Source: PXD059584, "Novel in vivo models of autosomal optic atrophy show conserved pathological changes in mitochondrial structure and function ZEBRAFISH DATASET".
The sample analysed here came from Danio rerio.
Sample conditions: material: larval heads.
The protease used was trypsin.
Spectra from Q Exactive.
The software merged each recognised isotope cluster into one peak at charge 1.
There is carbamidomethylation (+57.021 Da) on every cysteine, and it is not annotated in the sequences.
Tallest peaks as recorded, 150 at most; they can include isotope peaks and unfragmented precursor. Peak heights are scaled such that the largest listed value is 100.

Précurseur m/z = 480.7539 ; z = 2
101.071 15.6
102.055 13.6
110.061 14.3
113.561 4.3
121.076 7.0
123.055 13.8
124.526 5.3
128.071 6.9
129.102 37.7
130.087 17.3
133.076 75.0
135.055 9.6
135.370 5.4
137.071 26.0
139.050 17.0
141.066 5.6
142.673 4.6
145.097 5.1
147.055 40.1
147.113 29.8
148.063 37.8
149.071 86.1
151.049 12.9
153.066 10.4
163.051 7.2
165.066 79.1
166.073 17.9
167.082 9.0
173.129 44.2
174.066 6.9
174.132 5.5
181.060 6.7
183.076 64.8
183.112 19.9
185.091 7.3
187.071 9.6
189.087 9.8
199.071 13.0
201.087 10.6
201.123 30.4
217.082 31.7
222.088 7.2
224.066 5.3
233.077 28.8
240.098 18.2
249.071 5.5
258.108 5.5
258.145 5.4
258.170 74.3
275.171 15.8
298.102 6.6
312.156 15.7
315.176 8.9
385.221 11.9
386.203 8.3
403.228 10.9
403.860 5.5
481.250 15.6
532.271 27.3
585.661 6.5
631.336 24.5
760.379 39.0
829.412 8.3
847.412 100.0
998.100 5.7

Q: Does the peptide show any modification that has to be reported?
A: No modification to report.

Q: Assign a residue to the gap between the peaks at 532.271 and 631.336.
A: Gap: 99.065 | Match: valine (V) | Residue mass: 99.068

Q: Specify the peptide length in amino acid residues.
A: Residue count: 8.

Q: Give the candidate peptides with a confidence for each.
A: ISEVEQQK 0.99

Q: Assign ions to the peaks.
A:
- Imm-Q, 101.07
- Imm-E, 102.06
- y1-H2O, 129.10
- y1-NH3, 130.09
- y1, 147.11
- a2, 173.13
- a2 isotope, 174.13
- b2-H2O, 183.11
- b2, 201.12
- y2-NH3, 258.15
- y2, 275.17
- b3-H2O, 312.16
- y3-H2O, 385.22
- y3-NH3, 386.20
- y3, 403.23
- y4, 532.27
- y5, 631.34
- y6, 760.38
- y7-H2O, 829.41
- y7, 847.41

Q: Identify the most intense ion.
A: That peak, m/z 847.412, is y7: the last 7 residues (SEVEQQK), charge 1+.

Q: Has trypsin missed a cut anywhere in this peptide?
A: Missed cleavages: none.

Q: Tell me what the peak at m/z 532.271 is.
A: Peak m/z 532.271 -> y4: the last 4 residues (EQQK), charge 1+.